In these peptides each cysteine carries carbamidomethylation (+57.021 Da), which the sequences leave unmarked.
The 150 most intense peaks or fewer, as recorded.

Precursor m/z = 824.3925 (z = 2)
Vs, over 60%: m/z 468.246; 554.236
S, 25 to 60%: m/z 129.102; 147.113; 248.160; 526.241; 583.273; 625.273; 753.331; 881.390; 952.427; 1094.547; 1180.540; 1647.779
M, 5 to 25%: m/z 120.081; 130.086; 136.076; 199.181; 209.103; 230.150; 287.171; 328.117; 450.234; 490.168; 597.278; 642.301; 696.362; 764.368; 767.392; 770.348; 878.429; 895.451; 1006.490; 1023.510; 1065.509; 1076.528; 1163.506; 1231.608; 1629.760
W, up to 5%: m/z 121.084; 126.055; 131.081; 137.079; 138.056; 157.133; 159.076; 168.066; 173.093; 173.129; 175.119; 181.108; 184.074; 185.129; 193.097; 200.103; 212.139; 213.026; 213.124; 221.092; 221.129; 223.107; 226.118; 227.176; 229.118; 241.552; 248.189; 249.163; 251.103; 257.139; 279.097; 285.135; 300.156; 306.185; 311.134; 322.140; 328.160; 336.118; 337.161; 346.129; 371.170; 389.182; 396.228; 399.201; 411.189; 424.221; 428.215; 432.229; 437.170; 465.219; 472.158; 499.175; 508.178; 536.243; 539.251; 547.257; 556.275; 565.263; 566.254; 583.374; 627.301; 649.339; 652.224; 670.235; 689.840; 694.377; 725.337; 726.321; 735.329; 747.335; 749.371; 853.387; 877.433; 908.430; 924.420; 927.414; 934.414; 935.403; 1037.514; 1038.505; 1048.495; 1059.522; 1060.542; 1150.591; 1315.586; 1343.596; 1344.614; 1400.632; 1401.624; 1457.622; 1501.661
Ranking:
#1 [Gln->pyro-Glu]-QGTFHAQQAIDYGTK - high
Mods: cyclisation to pyroglutamate on the N-terminus
Formula: C73H106N20O24
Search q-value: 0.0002
From protein: Succinate--CoA ligase [ADP-forming] subunit alpha, mitochondrial (BJF96_g9706, A0A2J8DGA1)
Organism: Verticillium dahliae
Order taken from the database: Q1-T3
Interpreted peaks:
* 147.113 = y1
* 248.160 = y2
* 468.246 = y4
* 583.273 = y5
* 696.362 = y6
* 767.392 = y7
* 895.451 = y8
* 1023.510 = y9
* 1094.547 = y10
* 1231.608 = y11
* 689.840 = y12^2+
* 554.236 = b5
* 625.273 = b6
* 753.331 = b7
* 881.390 = b8
* 952.427 = b9
* 1065.509 = b10
* 1180.540 = b11
* 1343.596 = b12
* 1400.632 = b13
* 1501.661 = b14
* 129.102 = y1-H2O
* 130.086 = y1-NH3
* 230.150 = y2-H2O
* 287.171 = y3-H2O
* 450.234 = y4-H2O
* 565.263 = y5-H2O
* 877.433 = y8-H2O
* 878.429 = y8-NH3
* 1006.490 = y9-NH3
* 1076.528 = y10-H2O
* 934.414 = b9-H2O
* 935.403 = b9-NH3
* 1163.506 = b11-NH3
* 526.241 = a5
* 597.278 = a6
* 725.337 = a7
* 1037.514 = a10
* 1647.779 = precursor
* 131.081 = int GT-CO
* 157.133 = int AI-CO
* 159.076 = int GT
* 181.108 = int HA-CO
* 185.129 = int AI
* 193.097 = int YG-CO
* 200.103 = int AQ
* 209.103 = int HA
* 221.092 = int YG
* 229.118 = int ID
* 251.103 = int DY-CO
* 257.139 = int FH-CO
* 279.097 = int DY
* 285.135 = int FH
* 300.156 = int AID
* 322.140 = int YGT
* 328.160 = int AQQ
* 336.118 = int DYG
* 337.161 = int HAQ
* 399.201 = int AQQA
* 428.215 = int QAID
* 437.170 = int DYGT
* 465.219 = int HAQQ
* 120.081 = imm. F
* 136.076 = imm. Y
* 121.084 = imm. F isotope
* 137.079 = imm. Y isotope
* 249.163 = y2 isotope
* 1401.624 = b13 isotope

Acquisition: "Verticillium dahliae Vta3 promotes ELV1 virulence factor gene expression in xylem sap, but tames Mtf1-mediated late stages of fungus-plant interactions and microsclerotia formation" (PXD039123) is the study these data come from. This sample is of Verticillium dahliae JR2 origin. Mycelium grown 5 days in potato dextrose medium; protein extraction, GFP-Trap agarose pull-down, chloroform-methanol extraction, trypsin digest with RapiGest, StageTip cleanup; nanoLC-MS/MS on Q Exactive HF (HCD), MaxQuant/Perseus label-free analysis. Sample details: strain: JR2; material: mycelium; medium: potato dextrose medium; time: 5 days growth; extract: GFP-Trap pull-down eluate. The digestion used trypsin. The measurements were made on Q Exactive HF. Peaks come from MaxQuant's processed lists, in which most multiply charged fragments are given as 1+.